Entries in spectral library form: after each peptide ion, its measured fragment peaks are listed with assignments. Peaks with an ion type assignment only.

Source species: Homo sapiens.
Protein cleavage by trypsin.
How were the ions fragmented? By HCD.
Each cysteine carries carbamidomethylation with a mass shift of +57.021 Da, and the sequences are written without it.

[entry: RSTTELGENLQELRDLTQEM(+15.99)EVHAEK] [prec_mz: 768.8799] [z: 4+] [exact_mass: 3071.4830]
# mass,intensity,ion
101.070,21.0,imm. Q
102.054,34.5,imm. E
110.071,11.2,imm. H
129.101,10.0,y1-H2O
130.086,6.6,y1-NH3
147.112,17.9,y1
187.071,14.0,internal-GE
276.155,7.1,y2
347.192,18.4,y3
446.232,11.2,b4
484.246,21.3,y4
575.275,69.1,b5
583.321,11.9,y5
688.359,51.4,b6
712.362,18.2,y6
745.379,42.3,b7
859.395,25.7,y7
874.424,46.6,b8
924.442,9.6,y8-CH4SO
988.456,100.0,b9
1101.570,6.8,b10
1116.503,8.6,y9
1217.567,11.0,y10
Estimated probability: 0.99